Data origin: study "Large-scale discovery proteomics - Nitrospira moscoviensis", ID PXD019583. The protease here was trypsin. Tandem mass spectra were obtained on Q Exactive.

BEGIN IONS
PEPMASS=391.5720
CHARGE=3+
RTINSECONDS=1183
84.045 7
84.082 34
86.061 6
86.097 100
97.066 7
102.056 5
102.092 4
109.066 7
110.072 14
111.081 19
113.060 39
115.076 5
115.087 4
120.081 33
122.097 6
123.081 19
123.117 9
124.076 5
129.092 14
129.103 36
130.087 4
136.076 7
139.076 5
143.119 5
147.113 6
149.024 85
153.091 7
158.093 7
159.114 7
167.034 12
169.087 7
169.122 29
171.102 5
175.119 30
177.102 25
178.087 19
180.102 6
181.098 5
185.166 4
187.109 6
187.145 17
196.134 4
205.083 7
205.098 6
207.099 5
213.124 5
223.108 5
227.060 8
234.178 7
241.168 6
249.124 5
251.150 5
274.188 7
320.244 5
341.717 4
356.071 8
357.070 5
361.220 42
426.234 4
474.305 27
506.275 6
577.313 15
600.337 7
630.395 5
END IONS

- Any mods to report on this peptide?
  None.

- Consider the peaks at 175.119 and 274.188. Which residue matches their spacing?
  The gap is 99.069, which matches valine (V), residue mass 99.068.

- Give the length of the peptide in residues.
  Residues: 11.

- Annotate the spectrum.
  175.119 y1 +R, 274.188 y2 +V, 361.220 y3 +S, 474.305 y4 +I, 630.395 y6 +GV, 600.337 b6, 158.093 y1-NH3, 426.234 b4-H2O, 84.082 imm K-NH3, 86.097 imm L/I

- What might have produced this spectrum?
  DSKLVGVISVR (confidence 0.99)

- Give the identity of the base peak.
  Peak m/z 86.097 -> imm L/I: the immonium ion of leucine or isoleucine.

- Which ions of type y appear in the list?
  y1, y2, y3, y4 and y6.

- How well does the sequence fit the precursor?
  Theoretical m/z = 391.5714, thus error = +1.4 ppm.

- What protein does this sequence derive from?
  CBS domain-containing protein (NITMOv2_1775, A0A0K2GB69), residues 108 to 118.